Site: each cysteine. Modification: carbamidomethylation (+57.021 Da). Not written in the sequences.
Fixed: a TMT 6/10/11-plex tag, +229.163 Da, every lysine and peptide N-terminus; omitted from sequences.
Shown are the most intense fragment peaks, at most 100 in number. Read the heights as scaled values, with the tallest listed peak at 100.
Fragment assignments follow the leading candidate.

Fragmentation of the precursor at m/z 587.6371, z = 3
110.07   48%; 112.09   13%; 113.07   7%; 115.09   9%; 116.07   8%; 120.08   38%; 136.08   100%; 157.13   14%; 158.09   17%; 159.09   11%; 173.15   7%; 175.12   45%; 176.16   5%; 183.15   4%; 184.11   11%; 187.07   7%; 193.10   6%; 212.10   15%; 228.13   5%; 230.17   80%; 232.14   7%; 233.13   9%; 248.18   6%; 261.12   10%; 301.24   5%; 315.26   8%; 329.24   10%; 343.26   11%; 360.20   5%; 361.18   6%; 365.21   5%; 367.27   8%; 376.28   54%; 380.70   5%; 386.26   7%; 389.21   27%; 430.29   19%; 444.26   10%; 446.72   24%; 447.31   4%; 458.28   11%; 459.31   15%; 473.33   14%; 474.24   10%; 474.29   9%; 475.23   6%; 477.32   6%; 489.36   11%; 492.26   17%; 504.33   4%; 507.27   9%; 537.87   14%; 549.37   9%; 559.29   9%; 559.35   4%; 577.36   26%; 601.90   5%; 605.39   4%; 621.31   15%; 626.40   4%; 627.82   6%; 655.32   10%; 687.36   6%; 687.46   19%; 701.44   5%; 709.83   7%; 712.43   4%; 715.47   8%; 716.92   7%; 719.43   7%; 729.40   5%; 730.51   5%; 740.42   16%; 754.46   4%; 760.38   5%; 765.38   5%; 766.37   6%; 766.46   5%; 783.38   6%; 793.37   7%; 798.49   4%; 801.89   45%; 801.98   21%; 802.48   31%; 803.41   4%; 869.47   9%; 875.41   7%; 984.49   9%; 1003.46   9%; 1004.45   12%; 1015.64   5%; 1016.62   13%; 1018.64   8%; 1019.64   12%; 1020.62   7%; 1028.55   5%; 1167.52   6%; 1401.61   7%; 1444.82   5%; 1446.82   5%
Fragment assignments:
- Imm-Y, 136.08
- tag ion, 230.17
- y1, 175.12
- Imm-F, 120.08
- y6^2+, 389.21
- b3, 577.36
- y7^2+, 446.72
- y1-17, 158.09
- b4, 740.42
- y5, 621.31
- Imm-R-17, 112.09
- y8-17, 1004.45
- b1, 343.26
- y8-18, 1003.46
- y4, 507.27
- b6, 984.49
- b5, 869.47
- y7-17, 875.41
- y11-17, 1401.61
- y2, 232.14
- y11^2+, 709.83
- y9-17, 1167.52
- b8^2+, 627.82
- y6-17, 760.38
- y6-17^2+, 380.70
- y3, 360.20
- b10^2+, 765.38
Candidate sequences:
  ISFYEDRNFQGR [99%]
Modified residues: only the fixed ones
Monoisotopic mass: 1759.8845 Da
Mass error: +2.8 ppm
Cleavages seen: 10 of 11
Source protein: Gamma-crystallin S (Crygs, O35486)
Taxon: Mus musculus

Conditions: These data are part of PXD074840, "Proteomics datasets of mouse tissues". Source species: Mus musculus. Sample conditions: strain: C57BL/6N; sex: male and female mixed in TMT set. Peptides were produced with trypsin as the protease. Spectra from Orbitrap Exploris 240, fragmentation method HCD.